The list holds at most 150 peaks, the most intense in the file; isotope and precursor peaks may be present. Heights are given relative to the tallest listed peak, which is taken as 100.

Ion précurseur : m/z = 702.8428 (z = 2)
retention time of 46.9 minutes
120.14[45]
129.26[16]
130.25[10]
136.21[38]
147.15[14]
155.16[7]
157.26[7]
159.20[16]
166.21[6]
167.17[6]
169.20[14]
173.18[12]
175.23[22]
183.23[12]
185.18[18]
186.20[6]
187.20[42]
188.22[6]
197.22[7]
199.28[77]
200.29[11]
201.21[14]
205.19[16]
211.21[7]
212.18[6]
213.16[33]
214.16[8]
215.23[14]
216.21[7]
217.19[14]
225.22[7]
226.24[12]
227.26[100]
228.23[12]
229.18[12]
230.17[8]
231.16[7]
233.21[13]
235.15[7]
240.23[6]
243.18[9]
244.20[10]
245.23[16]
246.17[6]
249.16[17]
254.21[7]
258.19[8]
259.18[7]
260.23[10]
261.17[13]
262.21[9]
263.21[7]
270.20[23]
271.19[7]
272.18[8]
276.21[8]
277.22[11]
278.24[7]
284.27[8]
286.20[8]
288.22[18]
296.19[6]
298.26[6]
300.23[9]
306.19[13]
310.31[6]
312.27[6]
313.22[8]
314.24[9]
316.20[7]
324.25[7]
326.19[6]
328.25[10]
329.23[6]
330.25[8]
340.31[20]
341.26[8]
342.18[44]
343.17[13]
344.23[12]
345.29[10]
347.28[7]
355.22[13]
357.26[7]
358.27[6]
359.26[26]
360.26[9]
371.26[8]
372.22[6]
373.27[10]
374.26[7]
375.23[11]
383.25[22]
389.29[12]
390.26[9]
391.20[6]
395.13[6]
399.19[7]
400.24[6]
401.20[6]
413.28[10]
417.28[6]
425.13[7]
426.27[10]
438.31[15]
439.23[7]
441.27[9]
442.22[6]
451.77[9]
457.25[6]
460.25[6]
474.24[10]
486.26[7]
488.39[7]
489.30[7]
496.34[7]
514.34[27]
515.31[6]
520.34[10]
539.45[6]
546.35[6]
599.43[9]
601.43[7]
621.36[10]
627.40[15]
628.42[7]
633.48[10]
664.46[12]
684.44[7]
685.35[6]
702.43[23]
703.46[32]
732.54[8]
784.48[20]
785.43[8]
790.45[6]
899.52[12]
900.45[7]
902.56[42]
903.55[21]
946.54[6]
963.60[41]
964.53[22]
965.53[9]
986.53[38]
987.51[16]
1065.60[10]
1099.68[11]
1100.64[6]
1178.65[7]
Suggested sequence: FGTLSDYFDAIR (99%)
PTMs: none | Calculated monoisotopic mass: 1403.6721 Da | Precursor error: -0.8 ppm | Share of listed intensity explained: 18% | Backbone bonds with an ion: 8 of 11 | Precursor neutral mass: 1403.671 Da | Residues whose order the peaks leave open: F1-G2, Y7-F8, A10-I11
Annotated peaks:
175.23: y1
359.26: y3
474.24: y4
784.48: y6
899.52: y7
986.53: y8
1099.68: y9
205.19: b2
306.19: b3
157.26: y1-H2O
187.20: b2-H2O
401.20: b4-H2O
488.39: b5-H2O
288.22: y2 or b3-H2O
621.36: y5 or b6
136.21: Imm-Y
360.26: y3 13C
785.43: y6 13C
900.45: y7 13C
987.51: y8 13C
1100.64: y9 13C

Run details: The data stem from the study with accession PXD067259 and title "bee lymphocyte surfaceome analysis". Species of origin: Apis mellifera. Conditions of this sample: material: hemocytes; extract: cell-surface tryptic shaving peptides. Proteins were proteolysed with trypsin. Instrument and fragmentation method: Orbitrap Exploris 240, HCD. The fragment scans are low resolution (about ±0.5 m/z).